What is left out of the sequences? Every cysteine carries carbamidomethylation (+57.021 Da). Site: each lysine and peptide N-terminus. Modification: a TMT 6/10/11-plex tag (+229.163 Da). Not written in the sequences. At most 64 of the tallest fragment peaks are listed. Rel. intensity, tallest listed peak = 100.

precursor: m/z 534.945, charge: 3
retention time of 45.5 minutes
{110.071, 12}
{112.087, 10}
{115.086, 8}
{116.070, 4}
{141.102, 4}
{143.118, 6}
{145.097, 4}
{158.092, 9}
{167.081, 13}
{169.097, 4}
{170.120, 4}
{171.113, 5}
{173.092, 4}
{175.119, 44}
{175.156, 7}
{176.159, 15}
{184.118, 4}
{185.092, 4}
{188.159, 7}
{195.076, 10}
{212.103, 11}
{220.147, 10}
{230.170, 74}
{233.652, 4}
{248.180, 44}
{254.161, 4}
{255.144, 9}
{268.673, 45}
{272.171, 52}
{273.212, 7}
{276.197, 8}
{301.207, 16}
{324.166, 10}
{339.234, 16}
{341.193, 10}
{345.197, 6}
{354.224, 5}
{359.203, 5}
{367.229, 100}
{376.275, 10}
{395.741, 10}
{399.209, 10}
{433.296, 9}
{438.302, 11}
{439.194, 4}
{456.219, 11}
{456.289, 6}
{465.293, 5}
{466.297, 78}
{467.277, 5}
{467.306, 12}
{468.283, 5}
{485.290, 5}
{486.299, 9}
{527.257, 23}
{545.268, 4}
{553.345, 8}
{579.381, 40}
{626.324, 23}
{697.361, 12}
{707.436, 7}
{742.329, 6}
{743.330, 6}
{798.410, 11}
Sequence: HVLQTAVADS[Phospho]PR (0.99)
Modifications: phosphorylation on S10
Formula: C63[13C]4H113N19[15N]O23P
Organism: Homo sapiens
Stretches of unproven order: T5-S10
Ion assignments: 175.119 y1; 272.171 y2; 367.229 b1; 184.118 b1++; 466.297 b2; 233.652 b2++; 579.381 b3; 707.436 b4; 354.224 b4++; 158.092 y1-NH3; 254.161 y2-H2O; 255.144 y2-NH3; 341.193 y3-H3PO4; 456.219 y4-H3PO4; 527.257 y5-H3PO4; 626.324 y6-H3PO4; 697.361 y7-H3PO4; 798.410 y8-H3PO4; 395.741 b5-H2O++; 339.234 a1; 438.302 a2; 143.118 int. AV-CO; 145.097 int. TA-CO; 171.113 int. AV; 173.092 int. TA; 110.071 H immonium; 112.087 R-NH3 immonium; 230.170 cleaved tag

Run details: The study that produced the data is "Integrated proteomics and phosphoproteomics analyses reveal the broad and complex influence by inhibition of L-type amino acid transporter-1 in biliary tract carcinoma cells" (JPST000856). Taxonomy: Homo sapiens. The sample: strain: KKU-100; material: biliary tract cancer cells; extract: IMAC phosphopeptide enrichment. Cleavage enzyme: trypsin. Spectra were acquired on Q Exactive.